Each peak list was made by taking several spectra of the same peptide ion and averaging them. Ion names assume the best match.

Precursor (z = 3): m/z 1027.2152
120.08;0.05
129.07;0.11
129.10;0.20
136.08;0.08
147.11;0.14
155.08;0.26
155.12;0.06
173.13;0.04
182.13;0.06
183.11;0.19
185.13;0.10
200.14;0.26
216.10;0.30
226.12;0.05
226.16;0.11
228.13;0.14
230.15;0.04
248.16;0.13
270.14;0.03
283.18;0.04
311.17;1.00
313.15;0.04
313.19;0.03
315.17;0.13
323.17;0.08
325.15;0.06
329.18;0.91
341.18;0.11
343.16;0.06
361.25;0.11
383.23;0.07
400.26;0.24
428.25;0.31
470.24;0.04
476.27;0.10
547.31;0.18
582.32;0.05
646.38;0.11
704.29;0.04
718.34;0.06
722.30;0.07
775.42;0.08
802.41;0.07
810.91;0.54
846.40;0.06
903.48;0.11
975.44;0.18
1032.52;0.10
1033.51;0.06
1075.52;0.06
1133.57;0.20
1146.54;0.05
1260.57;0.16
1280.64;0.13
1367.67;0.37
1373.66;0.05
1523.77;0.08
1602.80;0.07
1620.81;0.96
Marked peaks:
imm(F) 120.08
y1-H2O 129.10
y1 147.11
y2-H2O 230.15
y2 248.16
int LSQ-H2O 311.17
int SQV 315.17
int LSQ 329.18
int PGVS 341.18
y3 361.25
int LSQV 428.25
y4 476.27
y5 547.31
y6 646.38
y7 775.42
y15 2+ 810.91
y8 903.48
y9 1032.52
y9 iso1 1033.51
y10 1133.57
y11 1280.64
y12 1367.67
y14 1523.77
y15-H2O 1602.80
y15 1620.81
Sequences that fit:
1. GGHSGVTILPLLSQVPGVSFTEQEVADLTK, probability 0.90
PTMs: none; Share of listed intensity explained: 65%; Cleavages seen: 14 of 29; Protein: Malate dehydrogenase (mdh, P61889); Position in protein: 175-204; Residues the ladder does not order: G1-V15, G17-V18

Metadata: Sample from Escherichia coli. Precursors were fragmented using HCD.